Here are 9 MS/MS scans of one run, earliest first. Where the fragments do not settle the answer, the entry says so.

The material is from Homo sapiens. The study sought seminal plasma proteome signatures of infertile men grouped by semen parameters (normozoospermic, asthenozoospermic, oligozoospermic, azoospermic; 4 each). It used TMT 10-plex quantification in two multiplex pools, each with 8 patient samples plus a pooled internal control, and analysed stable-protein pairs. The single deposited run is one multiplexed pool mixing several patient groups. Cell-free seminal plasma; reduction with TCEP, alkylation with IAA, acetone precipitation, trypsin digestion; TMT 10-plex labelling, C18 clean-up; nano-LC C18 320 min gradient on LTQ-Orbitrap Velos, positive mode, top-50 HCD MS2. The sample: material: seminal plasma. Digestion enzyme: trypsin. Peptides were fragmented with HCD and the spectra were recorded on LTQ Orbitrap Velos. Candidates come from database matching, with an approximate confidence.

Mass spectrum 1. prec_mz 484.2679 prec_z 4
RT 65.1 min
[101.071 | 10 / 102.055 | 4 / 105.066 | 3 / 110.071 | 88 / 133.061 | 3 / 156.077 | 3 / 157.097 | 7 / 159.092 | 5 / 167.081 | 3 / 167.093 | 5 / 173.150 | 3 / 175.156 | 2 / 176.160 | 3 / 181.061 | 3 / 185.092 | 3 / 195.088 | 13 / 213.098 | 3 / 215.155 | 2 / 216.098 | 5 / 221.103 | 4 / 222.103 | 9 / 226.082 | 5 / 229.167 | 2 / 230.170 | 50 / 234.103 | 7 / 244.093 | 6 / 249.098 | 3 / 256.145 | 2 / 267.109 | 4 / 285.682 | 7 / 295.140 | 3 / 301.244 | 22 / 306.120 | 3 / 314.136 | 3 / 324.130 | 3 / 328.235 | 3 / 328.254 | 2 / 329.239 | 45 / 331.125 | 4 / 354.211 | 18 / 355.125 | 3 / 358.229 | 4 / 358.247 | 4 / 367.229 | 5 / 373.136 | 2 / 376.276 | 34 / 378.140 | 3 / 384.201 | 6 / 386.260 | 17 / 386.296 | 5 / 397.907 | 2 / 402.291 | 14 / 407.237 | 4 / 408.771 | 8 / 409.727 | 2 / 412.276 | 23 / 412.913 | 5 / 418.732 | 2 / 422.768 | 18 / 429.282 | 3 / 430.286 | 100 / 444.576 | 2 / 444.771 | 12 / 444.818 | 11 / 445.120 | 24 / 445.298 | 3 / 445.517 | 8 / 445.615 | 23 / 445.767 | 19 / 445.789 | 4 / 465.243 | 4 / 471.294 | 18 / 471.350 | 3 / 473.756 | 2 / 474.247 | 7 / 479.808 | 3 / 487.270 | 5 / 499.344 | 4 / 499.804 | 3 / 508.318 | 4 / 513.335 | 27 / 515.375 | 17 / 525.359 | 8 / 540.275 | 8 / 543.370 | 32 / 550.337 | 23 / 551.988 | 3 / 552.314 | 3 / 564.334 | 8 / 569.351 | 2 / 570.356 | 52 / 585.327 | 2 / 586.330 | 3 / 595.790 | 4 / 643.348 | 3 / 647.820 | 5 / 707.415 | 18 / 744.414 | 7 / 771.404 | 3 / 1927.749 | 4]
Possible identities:
- [+229.1629]-VTIPSQDQEHGHK[+229.1629] (near certain)
Theoretical neutral mass: 1933.0423 Da
Share of listed intensity explained: 65%
Protein's organism: Homo sapiens
Peak annotations: imm Q = 101.071 | imm E = 102.055 | imm H = 110.071 | internal PS-CO = 157.097 | internal PS-H2O = 167.081 | internal HG-CO = 167.093 | internal PS = 185.092 | internal HG = 195.088 | internal SQ = 216.098 | intact tag = 230.170 | internal QD = 244.093 | internal EH-H2O = 249.098 | internal EH = 267.109 | y3(2+) = 285.682 | a1 = 301.244 | internal EHG-H2O = 306.120 | internal EHG = 324.130 | b1 = 329.239 | internal SQD = 331.125 | y4(2+) = 354.211 | internal DQE-H2O = 355.125 | internal DQE = 373.136 | y1 = 376.276 | a2 = 402.291 | y5-H2O(2+) = 409.727 | b2-H2O = 412.276 | y5(2+) = 418.732 | b2 = 430.286 | y6-H2O(2+) = 473.756 | y6-NH3(2+) = 474.247 | y2 = 513.335 | a3 = 515.375 | b3-H2O = 525.359 | y7(2+) = 540.275 | b3 = 543.370 | y3 = 570.356 | y8-NH3(2+) = 595.790 | y9(2+) = 647.820 | y4 = 707.415

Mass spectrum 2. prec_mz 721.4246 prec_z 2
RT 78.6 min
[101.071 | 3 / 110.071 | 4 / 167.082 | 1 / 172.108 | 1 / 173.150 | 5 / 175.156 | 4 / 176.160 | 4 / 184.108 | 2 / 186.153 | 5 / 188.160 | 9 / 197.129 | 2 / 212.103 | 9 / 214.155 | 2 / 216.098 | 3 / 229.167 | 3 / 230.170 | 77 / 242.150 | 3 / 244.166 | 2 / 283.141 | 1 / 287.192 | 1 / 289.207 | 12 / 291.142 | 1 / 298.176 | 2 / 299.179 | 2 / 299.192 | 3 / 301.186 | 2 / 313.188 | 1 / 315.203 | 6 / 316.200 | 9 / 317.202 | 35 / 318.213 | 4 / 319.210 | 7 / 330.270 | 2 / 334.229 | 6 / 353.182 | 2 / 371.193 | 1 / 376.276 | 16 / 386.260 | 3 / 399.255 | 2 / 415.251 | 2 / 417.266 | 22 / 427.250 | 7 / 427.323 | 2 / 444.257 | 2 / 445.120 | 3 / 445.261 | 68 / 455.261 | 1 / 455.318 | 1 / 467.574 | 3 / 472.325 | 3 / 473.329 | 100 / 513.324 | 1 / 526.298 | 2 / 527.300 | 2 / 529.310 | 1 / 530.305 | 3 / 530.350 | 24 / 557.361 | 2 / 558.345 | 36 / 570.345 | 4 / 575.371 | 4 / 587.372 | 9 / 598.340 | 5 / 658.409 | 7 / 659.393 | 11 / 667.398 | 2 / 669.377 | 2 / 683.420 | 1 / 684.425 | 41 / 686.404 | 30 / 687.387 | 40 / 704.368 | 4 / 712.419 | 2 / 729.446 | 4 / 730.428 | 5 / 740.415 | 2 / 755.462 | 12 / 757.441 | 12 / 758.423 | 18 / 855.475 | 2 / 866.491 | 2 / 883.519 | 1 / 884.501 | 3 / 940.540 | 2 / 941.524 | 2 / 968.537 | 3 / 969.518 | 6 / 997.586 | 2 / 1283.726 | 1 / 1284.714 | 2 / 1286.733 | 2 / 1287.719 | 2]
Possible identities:
- [+229.1629]-SQIQ[+0.9840]APNPK[+229.1629] (near certain)
Theoretical neutral mass: 1440.8342 Da
Share of listed intensity explained: 74%
Protein's organism: Homo sapiens
Peak annotations: imm Q = 101.071 | internal PN-CO = 184.108 | internal PN = 212.103 | internal QI-CO = 214.155 | intact tag = 230.170 | internal QI = 242.150 | internal APN = 283.141 | a1 = 289.207 | b1 = 317.202 | internal QIQ[+0.9840] = 371.193 | y1 = 376.276 | a2 = 417.266 | b2-H2O = 427.250 | b2 = 445.261 | y2-H2O = 455.318 | y2 = 473.329 | a3 = 530.350 | b3 = 558.345 | y3-NH3 = 570.345 | y3 = 587.372 | a4 = 659.393 | y4-NH3 = 667.398 | b4-H2O = 669.377 | y4 = 684.425 | b4 = 687.387 | parent-H2O(2+) = 712.419 | a5 = 730.428 | b5-H2O = 740.415 | y5 = 755.462 | b5 = 758.423 | b6 = 855.475 | y6 = 884.501 | a7 = 941.524 | b7 = 969.518 | y7 = 997.586

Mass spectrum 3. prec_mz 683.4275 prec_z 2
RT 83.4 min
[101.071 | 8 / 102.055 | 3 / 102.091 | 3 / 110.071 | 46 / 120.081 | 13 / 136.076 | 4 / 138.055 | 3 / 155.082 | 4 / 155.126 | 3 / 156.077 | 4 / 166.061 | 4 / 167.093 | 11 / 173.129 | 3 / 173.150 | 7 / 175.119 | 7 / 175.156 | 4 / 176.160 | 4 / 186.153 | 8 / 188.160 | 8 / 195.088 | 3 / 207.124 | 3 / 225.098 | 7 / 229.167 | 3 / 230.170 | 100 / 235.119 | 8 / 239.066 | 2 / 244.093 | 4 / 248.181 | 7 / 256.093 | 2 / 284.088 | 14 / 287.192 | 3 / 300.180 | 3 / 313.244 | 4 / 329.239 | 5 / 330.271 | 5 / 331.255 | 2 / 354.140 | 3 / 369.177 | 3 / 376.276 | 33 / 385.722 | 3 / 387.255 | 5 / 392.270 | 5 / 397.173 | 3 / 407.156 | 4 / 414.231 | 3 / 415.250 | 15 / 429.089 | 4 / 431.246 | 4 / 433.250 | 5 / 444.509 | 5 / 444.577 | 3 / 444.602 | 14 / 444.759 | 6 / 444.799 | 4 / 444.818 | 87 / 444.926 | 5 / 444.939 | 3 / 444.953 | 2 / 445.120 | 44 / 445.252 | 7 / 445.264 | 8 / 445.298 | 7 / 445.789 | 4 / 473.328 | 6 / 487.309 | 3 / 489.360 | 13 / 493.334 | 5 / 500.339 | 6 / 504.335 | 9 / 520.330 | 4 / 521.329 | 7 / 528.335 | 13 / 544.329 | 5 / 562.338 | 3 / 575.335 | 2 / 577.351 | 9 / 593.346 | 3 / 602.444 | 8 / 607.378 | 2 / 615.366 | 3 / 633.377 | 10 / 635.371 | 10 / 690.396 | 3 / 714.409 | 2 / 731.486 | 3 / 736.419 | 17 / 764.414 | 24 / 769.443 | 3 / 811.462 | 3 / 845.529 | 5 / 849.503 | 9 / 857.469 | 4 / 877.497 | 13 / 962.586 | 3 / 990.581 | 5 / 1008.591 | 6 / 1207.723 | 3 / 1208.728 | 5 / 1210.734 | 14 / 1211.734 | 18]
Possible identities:
- K[+229.1629]YNELLK[+229.1629] (very likely)
Theoretical neutral mass: 1364.8433 Da
Share of listed intensity explained: 32%
Protein's organism: Homo sapiens
Peak annotations: imm E = 102.055 | imm Y = 136.076 | intact tag = 230.170 | a1 = 330.271 | y1 = 376.276 | y2 = 489.360 | a2 = 493.334 | b2 = 521.329 | y3 = 602.444 | a3 = 607.378 | b3 = 635.371 | y4 = 731.486 | a4 = 736.419 | b4 = 764.414 | y5 = 845.529 | a5 = 849.503 | b5 = 877.497 | a6 = 962.586 | b6 = 990.581 | y6 = 1008.591

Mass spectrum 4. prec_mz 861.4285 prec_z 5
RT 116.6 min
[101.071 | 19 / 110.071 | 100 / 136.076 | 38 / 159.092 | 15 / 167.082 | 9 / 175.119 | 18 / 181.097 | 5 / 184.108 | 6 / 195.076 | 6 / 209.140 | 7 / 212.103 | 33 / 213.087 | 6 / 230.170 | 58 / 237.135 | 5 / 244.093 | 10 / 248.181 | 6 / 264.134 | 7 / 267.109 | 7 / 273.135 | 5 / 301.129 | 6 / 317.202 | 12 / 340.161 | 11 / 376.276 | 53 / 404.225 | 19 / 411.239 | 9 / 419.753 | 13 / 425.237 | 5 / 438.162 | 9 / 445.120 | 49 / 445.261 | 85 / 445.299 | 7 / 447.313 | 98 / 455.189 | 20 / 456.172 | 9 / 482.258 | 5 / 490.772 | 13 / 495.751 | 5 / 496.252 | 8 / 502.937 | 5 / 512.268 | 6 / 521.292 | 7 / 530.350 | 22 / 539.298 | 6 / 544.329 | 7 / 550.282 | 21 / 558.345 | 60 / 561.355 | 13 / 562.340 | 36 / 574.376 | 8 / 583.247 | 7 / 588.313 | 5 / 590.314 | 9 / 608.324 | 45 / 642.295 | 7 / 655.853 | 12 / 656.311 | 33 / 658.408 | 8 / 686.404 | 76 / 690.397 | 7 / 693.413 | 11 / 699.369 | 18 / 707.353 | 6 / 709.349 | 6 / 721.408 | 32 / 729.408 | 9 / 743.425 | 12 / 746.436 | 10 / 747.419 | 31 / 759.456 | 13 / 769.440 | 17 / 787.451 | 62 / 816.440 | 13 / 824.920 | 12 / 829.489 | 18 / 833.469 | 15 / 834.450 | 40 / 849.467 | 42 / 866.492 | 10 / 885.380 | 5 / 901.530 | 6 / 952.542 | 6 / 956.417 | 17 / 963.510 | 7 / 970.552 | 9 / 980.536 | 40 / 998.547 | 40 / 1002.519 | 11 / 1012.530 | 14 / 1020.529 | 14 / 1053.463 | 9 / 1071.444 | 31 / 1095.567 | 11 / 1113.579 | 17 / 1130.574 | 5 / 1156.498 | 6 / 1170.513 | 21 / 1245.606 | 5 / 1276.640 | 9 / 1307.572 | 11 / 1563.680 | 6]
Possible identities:
- [+229.1629]-YK[+229.1629]QESSESHNIVITEHEVAQDDHLTQQYNEDR via the M+2 peak (toss-up)
- [+229.1629]-SQLQQVEEYHNSEQERM[+15.9949]RNEISDLTEELHQK[+229.1629] via the M+1 peak (long shot)
More than one peptide fits the precursor and some of the fragments.
Peak annotations (best match): imm Q = 101.071 | imm H = 110.071 | imm Y = 136.076 | y1 = 175.119 | intact tag = 230.170 | b9(3+) = 512.268 | b5-NH3(2+) = 539.298 | b10(3+) = 550.282 | b7(2+) = 655.853 | b8(2+) = 699.369 | b10(2+) = 824.920 | y8 = 1053.463

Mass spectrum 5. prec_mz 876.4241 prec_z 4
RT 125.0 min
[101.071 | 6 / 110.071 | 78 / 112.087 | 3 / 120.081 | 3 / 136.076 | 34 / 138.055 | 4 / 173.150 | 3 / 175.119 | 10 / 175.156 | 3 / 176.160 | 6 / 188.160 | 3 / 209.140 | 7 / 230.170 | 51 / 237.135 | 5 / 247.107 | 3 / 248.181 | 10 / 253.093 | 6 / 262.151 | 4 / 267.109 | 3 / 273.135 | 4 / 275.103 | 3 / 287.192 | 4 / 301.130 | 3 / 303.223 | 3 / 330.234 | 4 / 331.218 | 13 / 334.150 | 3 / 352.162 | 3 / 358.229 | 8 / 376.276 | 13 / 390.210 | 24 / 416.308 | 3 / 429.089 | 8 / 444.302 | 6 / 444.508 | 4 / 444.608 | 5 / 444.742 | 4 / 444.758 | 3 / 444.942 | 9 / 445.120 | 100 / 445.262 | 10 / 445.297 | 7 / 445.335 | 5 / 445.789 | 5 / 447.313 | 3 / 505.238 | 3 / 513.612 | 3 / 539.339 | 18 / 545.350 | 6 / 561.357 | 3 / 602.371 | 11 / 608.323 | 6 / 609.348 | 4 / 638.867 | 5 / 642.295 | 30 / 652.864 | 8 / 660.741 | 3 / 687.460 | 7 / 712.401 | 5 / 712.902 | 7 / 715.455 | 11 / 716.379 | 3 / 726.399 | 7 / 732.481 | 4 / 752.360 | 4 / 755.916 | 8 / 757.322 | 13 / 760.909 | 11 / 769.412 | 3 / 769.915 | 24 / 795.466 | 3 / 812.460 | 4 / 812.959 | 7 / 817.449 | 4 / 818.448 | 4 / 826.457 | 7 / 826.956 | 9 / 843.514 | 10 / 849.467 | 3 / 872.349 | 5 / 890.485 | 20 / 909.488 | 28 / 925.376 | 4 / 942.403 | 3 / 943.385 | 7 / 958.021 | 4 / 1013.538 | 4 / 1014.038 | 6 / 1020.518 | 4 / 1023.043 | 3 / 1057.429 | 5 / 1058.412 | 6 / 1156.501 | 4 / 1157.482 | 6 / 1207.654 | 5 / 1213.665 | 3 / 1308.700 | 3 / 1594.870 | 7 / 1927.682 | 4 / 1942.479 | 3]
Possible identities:
- [+229.1629]-QQTESK[+229.1629]GSFSIQYTYHVDAN[+0.9840]DHDQSR via the M+2 peak (very likely)
Theoretical neutral mass: 3499.6646 Da
Share of listed intensity explained: 45%
Protein's organism: Homo sapiens
Peak annotations: imm Q = 101.071 | imm H = 110.071 | imm R-NH3 = 112.087 | imm F = 120.081 | imm Y = 136.076 | y1 = 175.119 | intact tag = 230.170 | y2 = 262.151 | a1 = 330.234 | internal HVD = 352.162 | b1 = 358.229 | y3 = 390.210 | y4 = 505.238 | b7(2+) = 609.348 | y5 = 642.295 | b8(2+) = 652.864 | b4 = 716.379 | b9(2+) = 726.399 | y6 = 757.322 | b10-H2O(2+) = 760.909 | b10(2+) = 769.915 | b11-H2O(2+) = 817.449 | b11(2+) = 826.457 | b11(2+) isotope = 826.956 | y7 = 872.349 | b12(2+) = 890.485 | y8 = 943.385 | b14-H2O(2+) = 1013.538 | b14-H2O(2+) isotope = 1014.038 | y9 = 1058.412 | y10 = 1157.482

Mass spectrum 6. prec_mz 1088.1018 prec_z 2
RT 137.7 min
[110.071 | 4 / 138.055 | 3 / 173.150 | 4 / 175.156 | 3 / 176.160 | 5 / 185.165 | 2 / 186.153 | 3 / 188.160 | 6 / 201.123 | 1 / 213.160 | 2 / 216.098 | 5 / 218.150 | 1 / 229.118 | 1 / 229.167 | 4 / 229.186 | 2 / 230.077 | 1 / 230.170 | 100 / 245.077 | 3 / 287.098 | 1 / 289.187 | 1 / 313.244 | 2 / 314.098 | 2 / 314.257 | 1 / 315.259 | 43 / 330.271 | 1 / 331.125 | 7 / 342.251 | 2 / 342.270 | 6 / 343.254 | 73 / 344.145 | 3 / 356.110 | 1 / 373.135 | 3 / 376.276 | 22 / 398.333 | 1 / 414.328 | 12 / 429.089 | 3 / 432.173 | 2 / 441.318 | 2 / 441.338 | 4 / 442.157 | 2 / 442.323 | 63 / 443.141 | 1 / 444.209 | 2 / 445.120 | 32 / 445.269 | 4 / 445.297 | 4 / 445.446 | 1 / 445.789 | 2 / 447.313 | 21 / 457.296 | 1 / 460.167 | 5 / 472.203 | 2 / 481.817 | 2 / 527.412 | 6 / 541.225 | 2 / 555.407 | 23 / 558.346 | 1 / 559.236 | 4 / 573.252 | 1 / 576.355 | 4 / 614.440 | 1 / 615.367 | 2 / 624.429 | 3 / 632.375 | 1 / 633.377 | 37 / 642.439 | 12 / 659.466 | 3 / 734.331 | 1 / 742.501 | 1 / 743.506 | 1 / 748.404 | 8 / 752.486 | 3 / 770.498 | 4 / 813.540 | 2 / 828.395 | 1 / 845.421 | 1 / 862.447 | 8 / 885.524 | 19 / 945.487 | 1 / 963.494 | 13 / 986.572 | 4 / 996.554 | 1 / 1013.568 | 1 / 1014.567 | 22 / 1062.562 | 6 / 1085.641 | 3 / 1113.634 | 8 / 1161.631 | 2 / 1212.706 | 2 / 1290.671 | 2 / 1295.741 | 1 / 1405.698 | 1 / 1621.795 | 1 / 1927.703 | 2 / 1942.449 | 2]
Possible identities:
- [+229.1629]-IVISQDEVVTNN[+0.9840]GEAK[+229.1629] (near certain)
Theoretical neutral mass: 2174.1836 Da
Share of listed intensity explained: 81%
Protein's organism: Homo sapiens
Peak annotations: internal VI-CO = 185.165 | internal IS = 201.123 | internal VI = 213.160 | internal SQ = 216.098 | internal EV = 229.118 | internal NN[+0.9840] = 230.077 | intact tag = 230.170 | internal DE = 245.077 | internal NN[+0.9840]G = 287.098 | a1 = 315.259 | internal SQD = 331.125 | b1 = 343.254 | internal DEV = 344.145 | internal QDE = 373.135 | y1 = 376.276 | a2 = 414.328 | b2 = 442.323 | internal ISQD = 444.209 | y2 = 447.313 | internal SQDE = 460.167 | internal QDEV = 472.203 | a3 = 527.412 | b3 = 555.407 | y3-H2O = 558.346 | y3 = 576.355 | a4 = 614.440 | y4-H2O = 615.367 | b4-H2O = 624.429 | y4 = 633.377 | b4 = 642.439 | a5 = 742.501 | y5 = 748.404 | b5-H2O = 752.486 | b5 = 770.498 | y6-NH3 = 845.421 | y6 = 862.447 | b6 = 885.524 | y7-H2O = 945.487 | y7 = 963.494 | a7 = 986.572 | b7-H2O = 996.554 | b7 = 1014.567 | y8 = 1062.562 | a8 = 1085.641 | b8 = 1113.634 | y9 = 1161.631 | b9 = 1212.706 | y10 = 1290.671 | b10-H2O = 1295.741 | y11 = 1405.698

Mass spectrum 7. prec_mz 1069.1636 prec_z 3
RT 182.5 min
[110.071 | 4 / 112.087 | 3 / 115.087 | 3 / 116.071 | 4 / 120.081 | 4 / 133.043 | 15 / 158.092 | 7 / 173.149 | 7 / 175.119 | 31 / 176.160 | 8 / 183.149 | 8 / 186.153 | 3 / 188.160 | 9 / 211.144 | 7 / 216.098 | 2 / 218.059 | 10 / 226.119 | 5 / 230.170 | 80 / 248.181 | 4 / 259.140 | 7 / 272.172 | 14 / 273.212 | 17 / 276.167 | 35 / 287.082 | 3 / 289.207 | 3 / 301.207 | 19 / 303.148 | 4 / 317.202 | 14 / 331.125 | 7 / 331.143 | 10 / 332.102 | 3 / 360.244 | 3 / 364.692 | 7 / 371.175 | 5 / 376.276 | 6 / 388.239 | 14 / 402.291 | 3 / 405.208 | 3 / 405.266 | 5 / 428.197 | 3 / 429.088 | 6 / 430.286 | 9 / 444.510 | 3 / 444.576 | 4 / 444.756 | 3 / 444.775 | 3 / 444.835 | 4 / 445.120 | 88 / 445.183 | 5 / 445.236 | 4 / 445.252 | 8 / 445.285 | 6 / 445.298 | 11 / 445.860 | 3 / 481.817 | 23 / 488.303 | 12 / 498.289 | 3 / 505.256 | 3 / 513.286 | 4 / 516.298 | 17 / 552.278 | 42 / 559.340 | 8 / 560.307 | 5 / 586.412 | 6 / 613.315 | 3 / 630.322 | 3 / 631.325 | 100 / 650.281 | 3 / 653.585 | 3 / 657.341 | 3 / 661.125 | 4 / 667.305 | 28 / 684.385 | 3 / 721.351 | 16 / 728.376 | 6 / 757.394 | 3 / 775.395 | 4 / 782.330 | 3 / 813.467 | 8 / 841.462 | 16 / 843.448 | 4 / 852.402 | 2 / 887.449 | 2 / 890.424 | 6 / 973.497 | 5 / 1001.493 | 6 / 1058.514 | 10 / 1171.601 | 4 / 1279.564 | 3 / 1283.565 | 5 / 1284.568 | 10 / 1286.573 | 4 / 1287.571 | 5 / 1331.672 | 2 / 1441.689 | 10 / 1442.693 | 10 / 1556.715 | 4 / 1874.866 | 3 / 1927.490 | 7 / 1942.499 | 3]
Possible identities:
- [+229.1629]-ASQDPLC[+57.0215]GLC[+57.0215]GNFN[+0.9840]GNMK[+229.1629]DDFETR (near certain)
Theoretical neutral mass: 3204.4680 Da
Share of listed intensity explained: 61%
Protein's organism: Homo sapiens
Peak annotations: imm R-NH3 = 112.087 | imm F = 120.081 | imm C(cam) = 133.043 | y1-NH3 = 158.092 | y1 = 175.119 | internal PL-CO = 183.149 | internal PL = 211.144 | internal SQ = 216.098 | internal C[+57.0215]G = 218.059 | intact tag = 230.170 | y2-NH3 = 259.140 | a1 = 273.212 | y2 = 276.167 | b1 = 301.207 | internal SQD = 331.125 | internal LC[+57.0215]G = 331.143 | internal C[+57.0215]GN = 332.102 | a2 = 360.244 | internal PLC[+57.0215] = 371.175 | b2 = 388.239 | y3 = 405.208 | internal PLC[+57.0215]G = 428.197 | a3 = 488.303 | b3-H2O = 498.289 | b3 = 516.298 | y4 = 552.278 | b4-H2O = 613.315 | b4 = 631.325 | y5-NH3 = 650.281 | y5 = 667.305 | y10(2+) = 721.351 | b5 = 728.376 | y6 = 782.330 | a6 = 813.467 | b6 = 841.462 | y12(2+) = 852.402 | a7 = 973.497 | b7 = 1001.493 | b8 = 1058.514 | b9 = 1171.601 | y20-NH3(2+) = 1279.564 | y10 = 1441.689 | y10 isotope = 1442.693 | y11 = 1556.715 | y14 = 1874.866

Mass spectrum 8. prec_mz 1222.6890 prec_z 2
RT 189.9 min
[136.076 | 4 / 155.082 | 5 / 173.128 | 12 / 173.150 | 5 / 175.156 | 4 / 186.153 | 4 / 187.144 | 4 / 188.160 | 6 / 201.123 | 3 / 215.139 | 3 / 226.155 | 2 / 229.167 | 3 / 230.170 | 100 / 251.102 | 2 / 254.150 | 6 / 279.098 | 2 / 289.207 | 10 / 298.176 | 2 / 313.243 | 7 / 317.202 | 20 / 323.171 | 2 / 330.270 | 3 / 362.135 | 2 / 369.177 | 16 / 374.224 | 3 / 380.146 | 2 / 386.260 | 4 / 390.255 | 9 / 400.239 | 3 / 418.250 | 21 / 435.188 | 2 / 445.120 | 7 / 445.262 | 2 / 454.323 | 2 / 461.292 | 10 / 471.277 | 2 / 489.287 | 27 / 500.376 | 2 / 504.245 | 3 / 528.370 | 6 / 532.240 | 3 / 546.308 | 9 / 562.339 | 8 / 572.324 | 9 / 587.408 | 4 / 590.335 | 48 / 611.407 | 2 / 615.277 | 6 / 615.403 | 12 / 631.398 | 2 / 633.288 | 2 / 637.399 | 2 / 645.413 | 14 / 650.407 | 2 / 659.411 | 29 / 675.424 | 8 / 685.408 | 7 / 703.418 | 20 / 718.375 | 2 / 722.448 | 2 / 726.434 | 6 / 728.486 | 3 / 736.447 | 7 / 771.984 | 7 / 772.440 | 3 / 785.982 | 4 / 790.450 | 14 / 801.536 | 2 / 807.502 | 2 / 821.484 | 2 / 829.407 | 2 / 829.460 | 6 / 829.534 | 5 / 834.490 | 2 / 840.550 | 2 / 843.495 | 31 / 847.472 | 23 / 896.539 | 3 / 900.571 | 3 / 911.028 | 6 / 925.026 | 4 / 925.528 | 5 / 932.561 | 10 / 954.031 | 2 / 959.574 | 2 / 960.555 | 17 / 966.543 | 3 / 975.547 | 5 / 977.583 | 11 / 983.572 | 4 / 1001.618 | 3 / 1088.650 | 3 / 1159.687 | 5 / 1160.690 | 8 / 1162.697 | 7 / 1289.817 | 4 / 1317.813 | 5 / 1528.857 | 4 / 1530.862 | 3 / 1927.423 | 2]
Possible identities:
- [+229.1629]-STATISGLK[+229.1629]PGVDYTITVY (near certain)
Theoretical neutral mass: 2443.3616 Da
Share of listed intensity explained: 74%
Protein's organism: Homo sapiens
Peak annotations: imm Y = 136.076 | internal PG = 155.082 | internal IS-CO = 173.128 | internal TI-CO = 187.144 | internal IS = 201.123 | internal TI = 215.139 | intact tag = 230.170 | internal DY-CO = 251.102 | internal PGV = 254.150 | internal DY = 279.098 | a1 = 289.207 | b1 = 317.202 | internal DYT-H2O = 362.135 | internal PGVD = 369.177 | internal DYT = 380.146 | a2 = 390.255 | b2-H2O = 400.239 | b2 = 418.250 | internal GVDY = 435.188 | a3 = 461.292 | b3-H2O = 471.277 | b3 = 489.287 | internal GLK[+229.1629] = 528.370 | internal PGVDY = 532.240 | a4 = 562.339 | b4-H2O = 572.324 | b4 = 590.335 | internal K[+229.1629]PGV = 611.407 | internal SGLK[+229.1629] = 615.403 | internal PGVDYT = 633.288 | b9-H2O(2+) = 650.407 | b9(2+) = 659.411 | a5 = 675.424 | b5-H2O = 685.408 | b5 = 703.418 | b11(2+) = 736.447 | b6-H2O = 772.440 | b12(2+) = 785.982 | b6 = 790.450 | b7-H2O = 829.460 | b13-H2O(2+) = 834.490 | b13(2+) = 843.495 | b7 = 847.472 | b14(2+) = 925.026 | b14(2+) isotope = 925.528 | a8 = 932.561 | b8 = 960.555 | b15-H2O(2+) = 966.543 | b15(2+) = 975.547 | a9 = 1289.817 | b9 = 1317.813

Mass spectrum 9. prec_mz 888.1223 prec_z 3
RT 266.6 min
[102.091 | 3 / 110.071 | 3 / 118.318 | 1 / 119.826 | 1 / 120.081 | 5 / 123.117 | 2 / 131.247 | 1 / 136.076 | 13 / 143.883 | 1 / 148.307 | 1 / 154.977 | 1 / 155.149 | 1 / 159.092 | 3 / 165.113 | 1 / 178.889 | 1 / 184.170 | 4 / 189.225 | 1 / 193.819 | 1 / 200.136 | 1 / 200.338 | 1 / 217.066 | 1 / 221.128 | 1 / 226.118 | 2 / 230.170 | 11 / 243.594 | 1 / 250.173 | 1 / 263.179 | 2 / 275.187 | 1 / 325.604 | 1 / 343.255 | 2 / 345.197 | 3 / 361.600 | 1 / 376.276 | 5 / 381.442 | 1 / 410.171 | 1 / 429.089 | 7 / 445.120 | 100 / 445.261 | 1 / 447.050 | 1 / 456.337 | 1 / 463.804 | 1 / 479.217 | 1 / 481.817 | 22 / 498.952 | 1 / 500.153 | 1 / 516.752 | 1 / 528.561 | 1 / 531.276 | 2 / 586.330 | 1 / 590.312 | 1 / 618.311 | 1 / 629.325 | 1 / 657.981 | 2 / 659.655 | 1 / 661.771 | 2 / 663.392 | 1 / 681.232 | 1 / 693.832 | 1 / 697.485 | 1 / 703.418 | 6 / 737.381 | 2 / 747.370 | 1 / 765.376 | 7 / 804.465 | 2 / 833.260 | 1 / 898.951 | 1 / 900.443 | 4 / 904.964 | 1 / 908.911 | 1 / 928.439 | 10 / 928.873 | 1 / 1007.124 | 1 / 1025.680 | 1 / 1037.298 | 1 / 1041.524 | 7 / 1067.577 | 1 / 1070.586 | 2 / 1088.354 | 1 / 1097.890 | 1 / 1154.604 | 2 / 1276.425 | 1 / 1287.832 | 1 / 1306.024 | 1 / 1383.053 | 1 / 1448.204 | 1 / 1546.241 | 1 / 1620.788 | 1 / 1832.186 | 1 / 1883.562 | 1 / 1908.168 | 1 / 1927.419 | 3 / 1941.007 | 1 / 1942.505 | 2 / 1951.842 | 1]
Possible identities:
- [+229.1629]-DWSFYLLYYTEFTPTEK[+229.1629] via the M+1 peak (near certain)
Theoretical neutral mass: 2660.3456 Da
Share of listed intensity explained: 27%
Protein's organism: Homo sapiens
Peak annotations: imm F = 120.081 | imm Y = 136.076 | imm W = 159.092 | intact tag = 230.170 | b1 = 345.197 | y1 = 376.276 | internal TEFT = 479.217 | b2 = 531.276 | a3 = 590.312 | b3 = 618.311 | y4 = 703.418 | a4 = 737.381 | b4-H2O = 747.370 | b4 = 765.376 | y5 = 804.465 | a5 = 900.443 | b5 = 928.439 | b6 = 1041.524 | b7 = 1154.604